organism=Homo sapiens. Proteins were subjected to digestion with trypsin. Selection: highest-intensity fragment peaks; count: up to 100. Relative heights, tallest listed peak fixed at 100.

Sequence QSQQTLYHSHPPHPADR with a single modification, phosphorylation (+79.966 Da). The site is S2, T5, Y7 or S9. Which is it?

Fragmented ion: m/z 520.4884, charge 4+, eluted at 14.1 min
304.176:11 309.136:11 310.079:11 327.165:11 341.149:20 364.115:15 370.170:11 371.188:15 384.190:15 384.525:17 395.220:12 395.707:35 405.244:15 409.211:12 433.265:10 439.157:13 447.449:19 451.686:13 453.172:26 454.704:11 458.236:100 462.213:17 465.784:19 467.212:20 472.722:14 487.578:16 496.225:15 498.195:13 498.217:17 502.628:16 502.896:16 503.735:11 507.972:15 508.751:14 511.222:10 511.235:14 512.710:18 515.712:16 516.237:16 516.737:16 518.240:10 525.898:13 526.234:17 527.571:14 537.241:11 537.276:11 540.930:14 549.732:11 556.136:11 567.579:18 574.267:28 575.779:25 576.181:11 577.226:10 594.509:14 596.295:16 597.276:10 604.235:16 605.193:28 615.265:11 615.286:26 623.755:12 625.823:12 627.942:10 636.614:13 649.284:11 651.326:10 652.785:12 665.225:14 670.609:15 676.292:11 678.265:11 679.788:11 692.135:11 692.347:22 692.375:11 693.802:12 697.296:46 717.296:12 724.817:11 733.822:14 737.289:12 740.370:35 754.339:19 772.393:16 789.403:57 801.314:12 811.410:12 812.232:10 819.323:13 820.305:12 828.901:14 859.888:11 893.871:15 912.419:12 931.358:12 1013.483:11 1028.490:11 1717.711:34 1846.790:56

It is Y7, and not T5, that fits y12^3 at 502.896 and y11^2 at 697.296. Judged by y10^3 at 384.190, y10^2 at 575.779 and y9 at 1013.483, the fit is to Y7 and not to S9. On the basis of y12^3 at 502.896 and y11^2 at 697.296, the site that fits is Y7, not S2. site: Y7 | peptide: QSQQTLY(+79.97)HSHPPHPADR.

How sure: firm
Interpreted peaks:
458.236	y4
692.347	y6
789.403	y7
1013.483	y9
575.779	y10^2
384.190	y10^3
697.296	y11^2
502.896	y12^3
859.888	b14^2
597.276	b15^3
1846.790	y15-NH3
733.822	b12-H2O^2
516.237	precursor-NH3^4
518.240	internal PHPAD
605.193	internal Y(+79.97)HSH
615.286	internal PPHPAD
384.525	y10^3 iso1